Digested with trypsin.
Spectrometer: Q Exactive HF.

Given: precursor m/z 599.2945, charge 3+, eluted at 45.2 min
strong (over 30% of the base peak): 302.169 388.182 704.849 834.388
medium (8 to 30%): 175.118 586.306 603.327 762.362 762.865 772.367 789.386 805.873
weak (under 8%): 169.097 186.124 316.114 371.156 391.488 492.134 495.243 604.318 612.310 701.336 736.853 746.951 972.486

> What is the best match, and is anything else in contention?
  KGSN(deam)GQYATVADSANRR: 99%

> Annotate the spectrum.
y13++ = 704.849; y16++ = 834.388; b4+ = 388.182; y5++ = 302.169; y14++ M+1 = 762.865; y14++ = 762.362; y1+ = 175.118; y15++ = 805.873; y5+ = 603.327; y7-NH3+ = 772.367; y5-NH3+ = 586.306; y6-NH3+ = 701.336; b2+ = 186.124; y9-NH3+ = 972.486; b4-NH3+ = 371.156; y11++ = 612.310; b2-NH3+ = 169.097